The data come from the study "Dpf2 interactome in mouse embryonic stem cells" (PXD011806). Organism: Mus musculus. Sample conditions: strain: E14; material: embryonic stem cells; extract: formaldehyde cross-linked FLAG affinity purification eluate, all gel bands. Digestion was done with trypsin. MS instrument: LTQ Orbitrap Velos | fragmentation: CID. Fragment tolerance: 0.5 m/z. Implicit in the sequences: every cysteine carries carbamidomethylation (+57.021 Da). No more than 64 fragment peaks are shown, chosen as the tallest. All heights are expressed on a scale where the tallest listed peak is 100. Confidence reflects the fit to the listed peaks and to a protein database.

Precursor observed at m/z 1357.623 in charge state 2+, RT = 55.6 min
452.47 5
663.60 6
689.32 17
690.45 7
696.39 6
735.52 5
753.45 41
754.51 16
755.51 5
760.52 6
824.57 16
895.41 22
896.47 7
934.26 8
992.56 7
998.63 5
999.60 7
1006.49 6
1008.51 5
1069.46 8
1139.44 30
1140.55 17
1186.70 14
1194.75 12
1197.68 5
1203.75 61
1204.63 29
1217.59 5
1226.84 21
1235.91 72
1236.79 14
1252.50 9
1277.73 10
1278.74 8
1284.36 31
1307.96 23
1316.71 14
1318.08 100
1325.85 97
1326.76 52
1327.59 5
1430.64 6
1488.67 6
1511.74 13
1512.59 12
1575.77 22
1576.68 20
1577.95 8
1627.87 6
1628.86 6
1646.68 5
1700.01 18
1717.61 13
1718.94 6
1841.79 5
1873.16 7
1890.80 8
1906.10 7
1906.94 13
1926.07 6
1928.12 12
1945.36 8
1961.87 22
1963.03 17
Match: FPPPQELSQDSFGSQASSAPSM(+15.99)TSSK, 98%
Matched intensity: 38%; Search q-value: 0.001; From protein: AT-rich interactive domain-containing protein 1A (Arid1a, A2BH40); Observed mass: 2713.231 Da
Labelled peaks: y7 753.45, y8 824.57, y10 998.63, y11 1069.46, y12 1197.68, y15 1488.67, y16 1575.77, y19 1906.10, y24++ 1235.91, b6 696.39, b10 1139.44, b13 1430.64, b18 1890.80, b19 1961.87, y7-H2O 735.52, b9-H2O 1006.49, b15-H2O 1627.87, b16-NH3 1700.01, b11 or y24-H2O++ 1226.84, y25++ or y13 1284.36, y7 iso1 754.51, b10 iso1 1140.55, y16 iso1 1576.68, b19 iso1 1963.03